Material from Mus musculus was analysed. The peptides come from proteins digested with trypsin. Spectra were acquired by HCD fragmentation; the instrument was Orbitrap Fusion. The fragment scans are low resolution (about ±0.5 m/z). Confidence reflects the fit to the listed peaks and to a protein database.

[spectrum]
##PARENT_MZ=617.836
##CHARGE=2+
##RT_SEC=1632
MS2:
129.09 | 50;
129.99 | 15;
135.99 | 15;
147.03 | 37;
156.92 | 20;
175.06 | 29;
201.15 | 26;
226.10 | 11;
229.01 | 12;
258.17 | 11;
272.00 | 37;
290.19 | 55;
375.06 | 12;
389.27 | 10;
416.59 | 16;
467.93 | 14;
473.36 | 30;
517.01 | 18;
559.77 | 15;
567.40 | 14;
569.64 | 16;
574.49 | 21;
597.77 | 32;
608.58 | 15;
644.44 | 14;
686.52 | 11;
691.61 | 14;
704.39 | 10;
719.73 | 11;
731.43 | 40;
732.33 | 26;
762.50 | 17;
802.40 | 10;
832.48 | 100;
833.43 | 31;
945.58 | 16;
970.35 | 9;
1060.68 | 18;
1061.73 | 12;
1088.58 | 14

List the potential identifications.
{"SSDLTSVRLEK": "99%"}

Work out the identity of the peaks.
y1-H2O 129.09
a2 or y1 147.03
b2 175.06
y2-H2O 258.17
b3-H2O 272.00
b3 290.19
y3 389.27
y8²⁺ 473.36
y10²⁺ 574.49
y5 644.44
y6 731.43
y7 832.48
y7 isotope 833.43
y8 945.58
y9 1060.68
y9 isotope 1061.73
b10 1088.58

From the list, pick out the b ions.
b2, b3 and b10.

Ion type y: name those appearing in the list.
y3, y5, y6, y7, y8, y9 and y10.